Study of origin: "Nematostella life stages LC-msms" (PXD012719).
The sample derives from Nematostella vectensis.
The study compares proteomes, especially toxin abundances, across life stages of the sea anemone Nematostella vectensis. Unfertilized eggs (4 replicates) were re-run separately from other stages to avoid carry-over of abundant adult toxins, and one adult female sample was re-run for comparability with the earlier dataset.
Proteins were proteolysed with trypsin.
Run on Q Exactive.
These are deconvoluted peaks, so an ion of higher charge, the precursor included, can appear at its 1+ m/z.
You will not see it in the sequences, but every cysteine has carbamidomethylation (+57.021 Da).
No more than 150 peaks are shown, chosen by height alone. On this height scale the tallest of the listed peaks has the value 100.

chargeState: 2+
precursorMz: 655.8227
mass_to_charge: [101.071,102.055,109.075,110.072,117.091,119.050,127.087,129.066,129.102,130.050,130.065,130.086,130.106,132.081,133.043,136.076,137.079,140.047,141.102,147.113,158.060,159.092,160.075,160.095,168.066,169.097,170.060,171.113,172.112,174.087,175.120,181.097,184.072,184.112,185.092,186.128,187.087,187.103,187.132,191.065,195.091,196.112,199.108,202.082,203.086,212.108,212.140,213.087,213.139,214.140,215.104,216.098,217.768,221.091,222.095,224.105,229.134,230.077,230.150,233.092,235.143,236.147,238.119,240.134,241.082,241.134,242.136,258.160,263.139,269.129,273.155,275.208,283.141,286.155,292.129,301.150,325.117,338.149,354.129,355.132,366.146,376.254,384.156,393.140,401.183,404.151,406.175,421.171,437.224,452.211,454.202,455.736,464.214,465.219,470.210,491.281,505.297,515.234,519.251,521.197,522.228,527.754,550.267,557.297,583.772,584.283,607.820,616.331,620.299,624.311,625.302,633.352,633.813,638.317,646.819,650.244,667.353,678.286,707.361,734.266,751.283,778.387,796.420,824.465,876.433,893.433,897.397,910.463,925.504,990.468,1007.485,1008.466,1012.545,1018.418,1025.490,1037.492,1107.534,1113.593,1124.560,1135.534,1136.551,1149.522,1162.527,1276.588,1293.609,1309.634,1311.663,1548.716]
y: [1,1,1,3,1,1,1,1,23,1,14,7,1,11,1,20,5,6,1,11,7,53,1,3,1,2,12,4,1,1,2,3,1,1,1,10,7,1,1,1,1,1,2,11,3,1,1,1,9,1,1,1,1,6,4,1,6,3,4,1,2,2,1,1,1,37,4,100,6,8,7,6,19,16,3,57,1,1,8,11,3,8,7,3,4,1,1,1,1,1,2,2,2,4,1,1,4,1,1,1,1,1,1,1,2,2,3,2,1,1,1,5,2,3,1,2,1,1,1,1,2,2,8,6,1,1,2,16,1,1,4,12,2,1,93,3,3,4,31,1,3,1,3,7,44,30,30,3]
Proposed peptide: WVDNYQETKK
Posterior probability: 99%
Monoisotopic mass: 1309.6303 Da; Explained intensity: 49%; Backbone bonds with an ion: 9 of 9; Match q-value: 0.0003; Source protein: Failed axon connections homolog (NEMVEDRAFT_v1g98829, A7RZI7); Residues: 108-117; Organism: Nematostella vectensis; Observed mass: 1309.631 Da
Peak assignments: 258.160 a2+ | 1025.490 y8+ | 159.092 imm W | 1124.560 y9+ | 129.102 y1-H2O+ | 136.076 imm Y | 286.155 b2+ | 910.463 y7+ | 1008.466 y8-NH3+ | 147.113 y1+ | 202.082 int DN-CO | 796.420 y6+ | 376.254 y3+ | 130.086 y1-NH3+ | 275.208 y2+ | 633.352 y5+ | 137.079 imm Y isotope | 230.150 int TK | 505.297 y4+ | 1007.485 y8-H2O+ | 401.183 b3+ | 230.077 int DN | 160.095 imm W isotope | 292.129 int YQ | 393.140 int DNY | 203.086 int DN-CO isotope | 1107.534 y9-NH3+ | 455.736 y7++ | 616.331 y5-NH3+ | 421.171 int YQE | 101.071 imm Q | 893.433 y7-NH3+ | 102.055 imm E | 646.819 precursor-H2O++ | 521.197 int DNYQ | 406.175 int NYQ | 215.104 int VD | 678.286 b5+ | 1018.418 b8-H2O+ | 212.140 int TK-H2O